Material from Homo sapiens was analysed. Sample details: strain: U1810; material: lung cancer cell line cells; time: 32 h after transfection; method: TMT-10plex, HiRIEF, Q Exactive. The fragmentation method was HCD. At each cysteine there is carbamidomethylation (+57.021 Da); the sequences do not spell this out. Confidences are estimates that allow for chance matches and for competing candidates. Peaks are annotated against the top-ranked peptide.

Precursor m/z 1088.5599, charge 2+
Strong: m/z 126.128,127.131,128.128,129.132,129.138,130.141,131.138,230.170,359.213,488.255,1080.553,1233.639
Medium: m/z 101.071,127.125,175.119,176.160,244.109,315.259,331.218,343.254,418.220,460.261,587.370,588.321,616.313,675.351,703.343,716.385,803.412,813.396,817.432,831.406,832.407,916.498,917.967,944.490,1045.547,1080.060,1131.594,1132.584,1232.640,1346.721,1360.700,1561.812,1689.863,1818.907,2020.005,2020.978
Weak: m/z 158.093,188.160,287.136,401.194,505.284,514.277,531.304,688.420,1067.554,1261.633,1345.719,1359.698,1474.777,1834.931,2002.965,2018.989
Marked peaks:
175.119: y1
418.220: y3
531.304: y4
716.385: y6
817.432: y7
916.498: y8
1131.594: y10
1232.640: y11
1345.719: y12
158.093: y1-NH3
401.194: y3-NH3
514.277: y4-NH3
101.071: imm. Q
Possible sequences:
* TKEEQSQITSQVTGQIGWR 90%
PTMs: none
Chemical formula: C92H150N28O33
Precursor mass error: +6.1 ppm
Share of listed intensity explained: 12%
Bonds covered: 9 of 18
Protein: AP-2 complex subunit mu (AP2M1, Q96CW1)
Organism: Homo sapiens
Neutral mass: 2175.105 Da